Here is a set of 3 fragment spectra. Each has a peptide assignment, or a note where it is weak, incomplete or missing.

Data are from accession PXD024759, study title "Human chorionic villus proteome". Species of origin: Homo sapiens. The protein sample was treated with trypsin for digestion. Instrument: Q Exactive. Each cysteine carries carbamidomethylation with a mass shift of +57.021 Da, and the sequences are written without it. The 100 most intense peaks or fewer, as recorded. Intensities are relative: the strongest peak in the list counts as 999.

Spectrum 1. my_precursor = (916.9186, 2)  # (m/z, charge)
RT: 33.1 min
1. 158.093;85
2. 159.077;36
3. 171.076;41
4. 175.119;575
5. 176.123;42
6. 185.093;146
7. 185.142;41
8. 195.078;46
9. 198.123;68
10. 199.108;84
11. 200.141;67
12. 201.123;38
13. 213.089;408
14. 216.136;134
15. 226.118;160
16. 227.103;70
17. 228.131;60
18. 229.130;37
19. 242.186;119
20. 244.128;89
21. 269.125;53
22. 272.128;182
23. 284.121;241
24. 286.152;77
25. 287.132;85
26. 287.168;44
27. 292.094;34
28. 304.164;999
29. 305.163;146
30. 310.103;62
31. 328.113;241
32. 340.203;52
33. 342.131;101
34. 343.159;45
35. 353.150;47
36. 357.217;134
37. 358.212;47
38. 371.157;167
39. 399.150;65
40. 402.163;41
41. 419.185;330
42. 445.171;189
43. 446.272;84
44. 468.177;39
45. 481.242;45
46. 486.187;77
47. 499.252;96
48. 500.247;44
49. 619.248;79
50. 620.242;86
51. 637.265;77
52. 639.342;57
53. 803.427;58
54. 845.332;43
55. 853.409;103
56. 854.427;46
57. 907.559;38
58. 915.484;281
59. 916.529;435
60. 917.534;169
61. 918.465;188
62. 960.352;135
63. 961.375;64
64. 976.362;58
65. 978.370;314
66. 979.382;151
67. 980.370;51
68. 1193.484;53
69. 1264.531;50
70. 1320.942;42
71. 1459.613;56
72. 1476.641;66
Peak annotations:
175.119 → y(1)+
304.164 → y(2)+
419.185 → y(3)+
637.265 → y(4)+
978.370 → y(7)+
1193.484 → y(9)+
1264.531 → y(10)+
1476.641 → y(12)+
242.186 → b(2)+
357.217 → b(3)+
158.093 → y(1)-NH3+
286.152 → y(2)-H2O+
287.132 → y(2)-NH3+
402.163 → y(3)-NH3+
619.248 → y(4)-H2O+
620.242 → y(4)-NH3+
960.352 → y(7)-H2O+
1459.613 → y(12)-NH3+
159.077 → int(AS)
185.093 → int(DP-CO)
198.123 → int(SK-H2O)
199.108 → int(PE-CO)
213.089 → int(DP)
216.136 → int(SK)
227.103 → int(PE)
244.128 → int(KD)
328.113 → int(DPD)
342.131 → int(PED)
371.157 → int(PDAS)
399.150 → int(DPDA)
499.252 → int(PDASK)
176.123 → y(1)+ isotope
Leading candidate: IKDPDASKPEDW(+31.99)DER (90%)
Modified residues: dioxidation on W12; Chemical formula: C77H117N21O31; Calculated monoisotopic mass: 1831.8224 Da; Observed mass: 1831.823 Da

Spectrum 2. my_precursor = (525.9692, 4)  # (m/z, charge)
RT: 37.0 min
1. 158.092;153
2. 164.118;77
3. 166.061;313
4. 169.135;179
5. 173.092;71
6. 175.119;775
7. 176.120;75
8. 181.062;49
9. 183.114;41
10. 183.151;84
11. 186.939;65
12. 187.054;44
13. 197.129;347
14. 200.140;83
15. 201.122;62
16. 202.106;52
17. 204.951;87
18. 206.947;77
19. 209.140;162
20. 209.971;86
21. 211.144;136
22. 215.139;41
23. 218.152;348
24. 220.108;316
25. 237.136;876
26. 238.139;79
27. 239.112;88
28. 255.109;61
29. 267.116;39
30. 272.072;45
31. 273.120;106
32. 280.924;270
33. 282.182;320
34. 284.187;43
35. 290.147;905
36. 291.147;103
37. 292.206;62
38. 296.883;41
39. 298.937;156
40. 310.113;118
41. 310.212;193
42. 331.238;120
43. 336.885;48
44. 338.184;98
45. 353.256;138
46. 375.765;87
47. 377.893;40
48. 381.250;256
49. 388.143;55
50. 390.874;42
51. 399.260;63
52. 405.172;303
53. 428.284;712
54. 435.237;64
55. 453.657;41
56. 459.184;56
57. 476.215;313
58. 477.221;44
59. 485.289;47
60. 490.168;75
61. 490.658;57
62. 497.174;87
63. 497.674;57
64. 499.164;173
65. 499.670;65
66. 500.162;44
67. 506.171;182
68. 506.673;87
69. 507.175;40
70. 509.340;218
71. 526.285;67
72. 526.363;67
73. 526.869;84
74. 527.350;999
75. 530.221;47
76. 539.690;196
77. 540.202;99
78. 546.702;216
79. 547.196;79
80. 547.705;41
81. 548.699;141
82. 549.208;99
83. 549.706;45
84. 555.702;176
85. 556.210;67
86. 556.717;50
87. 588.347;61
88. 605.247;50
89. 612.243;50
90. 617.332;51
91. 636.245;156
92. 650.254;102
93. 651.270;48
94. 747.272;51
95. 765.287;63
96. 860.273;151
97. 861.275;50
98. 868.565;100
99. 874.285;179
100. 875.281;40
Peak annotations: no assignments
Leading candidate: unidentified
Observed mass: 2099.848 Da

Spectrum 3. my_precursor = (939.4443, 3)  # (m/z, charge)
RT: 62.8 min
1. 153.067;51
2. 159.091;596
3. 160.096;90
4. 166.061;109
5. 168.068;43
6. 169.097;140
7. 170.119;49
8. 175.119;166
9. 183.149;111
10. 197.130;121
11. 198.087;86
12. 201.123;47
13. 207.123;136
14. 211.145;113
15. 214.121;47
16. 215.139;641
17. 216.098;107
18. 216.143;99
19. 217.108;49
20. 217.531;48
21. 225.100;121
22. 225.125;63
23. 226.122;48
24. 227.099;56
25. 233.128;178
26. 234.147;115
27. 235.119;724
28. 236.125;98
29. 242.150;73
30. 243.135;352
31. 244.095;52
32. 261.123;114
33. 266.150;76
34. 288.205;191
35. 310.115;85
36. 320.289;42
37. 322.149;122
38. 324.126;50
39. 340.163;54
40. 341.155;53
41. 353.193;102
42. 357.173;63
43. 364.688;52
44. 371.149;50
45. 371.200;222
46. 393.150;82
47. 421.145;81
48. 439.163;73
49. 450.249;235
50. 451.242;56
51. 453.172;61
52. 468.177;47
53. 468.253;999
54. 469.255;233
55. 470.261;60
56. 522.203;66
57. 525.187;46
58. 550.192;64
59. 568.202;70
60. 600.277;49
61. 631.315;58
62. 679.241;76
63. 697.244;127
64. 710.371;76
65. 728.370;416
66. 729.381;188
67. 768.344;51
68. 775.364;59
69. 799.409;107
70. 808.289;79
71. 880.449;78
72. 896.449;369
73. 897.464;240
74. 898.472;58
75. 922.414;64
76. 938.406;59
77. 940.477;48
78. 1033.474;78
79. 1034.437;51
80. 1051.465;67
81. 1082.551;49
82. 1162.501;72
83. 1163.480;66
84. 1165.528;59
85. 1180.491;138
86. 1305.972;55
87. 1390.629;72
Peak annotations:
234.147 → y(2)+
371.200 → y(3)+
468.253 → y(4)+
631.315 → y(5)+
728.370 → y(6)+
364.688 → y(6)++
799.409 → y(7)+
896.449 → y(8)+
1082.551 → y(9)+
243.135 → b(2)+
922.414 → b(8)+
1051.465 → b(9)+
1180.491 → b(10)+
1390.629 → b(12)+
353.193 → y(3)-H2O+
450.249 → y(4)-H2O+
226.122 → y(4)-NH3++
710.371 → y(6)-H2O+
225.125 → b(2)-H2O+
775.364 → b(7)-H2O+
1033.474 → b(9)-H2O+
1034.437 → b(9)-NH3+
1162.501 → b(10)-H2O+
1163.480 → b(10)-NH3+
215.139 → a(2)+
169.097 → int(PA)
198.087 → int(NT-H2O)
207.123 → int(PH-CO)
216.098 → int(NT)
227.099 → int(EP)
233.128 → int(PY-CO)
235.119 → int(PH)
242.150 → int(IQ)
261.123 → int(PY)
266.150 → int(PAP)
310.115 → int(N(+0.98)GH)
322.149 → int(PHS)
324.126 → int(GHE)
357.173 → int(IQN(+0.98))
453.172 → int(GHEE)
470.261 → int(IIQN(+0.98))
525.187 → int(HEEE)
159.091 → immonium W
160.096 → immonium W isotope
216.143 → a(2)+ isotope
236.125 → int(PH) isotope
469.255 → y(4)+ isotope
Leading candidate: EIIQN(+0.98)GHEEEPLENTWPAPYPHSK (95%)
Modified residues: deamidation on N5; Chemical formula: C126H182N32O42; Calculated monoisotopic mass: 2815.3089 Da; Observed mass: 2815.311 Da